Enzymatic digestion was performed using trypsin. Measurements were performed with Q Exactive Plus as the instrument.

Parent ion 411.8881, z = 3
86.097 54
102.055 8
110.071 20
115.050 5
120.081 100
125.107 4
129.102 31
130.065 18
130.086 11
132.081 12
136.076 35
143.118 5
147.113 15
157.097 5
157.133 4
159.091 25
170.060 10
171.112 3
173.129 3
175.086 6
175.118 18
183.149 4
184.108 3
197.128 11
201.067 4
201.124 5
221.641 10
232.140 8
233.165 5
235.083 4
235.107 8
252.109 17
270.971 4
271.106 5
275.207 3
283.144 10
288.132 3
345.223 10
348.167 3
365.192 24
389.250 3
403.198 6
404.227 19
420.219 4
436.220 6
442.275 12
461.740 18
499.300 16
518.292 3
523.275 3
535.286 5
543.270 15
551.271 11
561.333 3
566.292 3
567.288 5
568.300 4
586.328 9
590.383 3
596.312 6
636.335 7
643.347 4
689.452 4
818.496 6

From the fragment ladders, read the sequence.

The precursor is at m/z 411.8881, its charge is 3+, and its neutral mass is 1232.642 Da.

The y ladder begins at 19.018 (water plus a proton) and is read from the C-terminus:
y1 175.118: +156.100 = R
y2 232.140: +57.022 = G
y3 345.223: +113.083 = L/I
y4 442.275: +97.052 = P
y5 499.300: +57.025 = G
y6 586.328: +87.028 = S
Taking the last y ion from MH+ leaves 647.32 = an unassigned stretch

b series read N-terminus first; origin at a proton (1.007):
b2 252.109: +251.102 = a gap that fits H + N (order open)
b3 365.192: +113.083 = L/I
b4 551.271: +186.079 = W

Across the two ladders, b 551.271 to the complement of y 586.328: 97.06 = P

These steps get as far as <gap 251.102>LWPSGPLGR, leaving the gaps open. Mass does not tell L from I, so L stands for either.

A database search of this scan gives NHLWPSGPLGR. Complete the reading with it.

The gap of 251.102 is NH, calculated 251.102.
Whole peptide: calculated 1232.641 Da, measured 1232.642.

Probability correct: 0.99
What each peak is:
- imm(L/I), 86.097
- imm(H), 110.071
- imm(W), 159.091
- y1, 175.118
- y4^2, 221.641
- y2, 232.140
- b2-17, 235.083
- b2, 252.109
- y3, 345.223
- b3-17, 348.167
- b3, 365.192
- y4, 442.275
- y5, 499.300
- a4, 523.275
- b4, 551.271
- y6, 586.328